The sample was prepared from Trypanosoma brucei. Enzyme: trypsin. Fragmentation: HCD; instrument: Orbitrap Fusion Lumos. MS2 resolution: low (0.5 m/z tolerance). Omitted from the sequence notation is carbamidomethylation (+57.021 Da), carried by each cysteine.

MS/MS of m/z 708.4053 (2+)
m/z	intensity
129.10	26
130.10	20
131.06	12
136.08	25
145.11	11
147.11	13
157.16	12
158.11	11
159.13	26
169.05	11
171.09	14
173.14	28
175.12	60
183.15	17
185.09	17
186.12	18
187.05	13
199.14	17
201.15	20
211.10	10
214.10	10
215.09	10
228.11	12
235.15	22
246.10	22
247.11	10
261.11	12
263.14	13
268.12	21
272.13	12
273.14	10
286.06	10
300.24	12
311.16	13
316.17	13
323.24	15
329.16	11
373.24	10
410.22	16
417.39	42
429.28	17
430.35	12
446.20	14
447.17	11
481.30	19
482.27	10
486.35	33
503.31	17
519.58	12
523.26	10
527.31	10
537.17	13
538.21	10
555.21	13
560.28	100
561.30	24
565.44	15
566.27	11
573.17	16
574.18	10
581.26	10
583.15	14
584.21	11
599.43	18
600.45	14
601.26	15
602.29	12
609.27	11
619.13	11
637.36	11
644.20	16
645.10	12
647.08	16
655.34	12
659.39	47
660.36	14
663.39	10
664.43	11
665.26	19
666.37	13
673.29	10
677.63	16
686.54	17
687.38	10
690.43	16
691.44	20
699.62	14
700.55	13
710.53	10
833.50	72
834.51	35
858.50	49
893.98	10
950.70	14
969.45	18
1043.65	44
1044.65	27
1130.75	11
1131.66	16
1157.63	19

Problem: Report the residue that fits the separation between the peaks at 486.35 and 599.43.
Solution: The gap equals 113.08 and corresponds to leucine or isoleucine (L/I), which has a residue mass of 113.08.

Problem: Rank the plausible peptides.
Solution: ATLSPIPHLPVDR
Reliability: very strong
Alternative assignments: none found

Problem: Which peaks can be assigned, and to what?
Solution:
mz,ion
175.12,y1
486.35,y4
599.43,y5
833.50,y7
417.39,y7 2+
1043.65,y9
1130.75,y10
173.14,b2
373.24,b4
157.16,y1-H2O
272.13,y2-H2O
268.12,b3-H2O
145.11,a2
699.62,p-H2O 2+
834.51,y7 isotope
1044.65,y9 isotope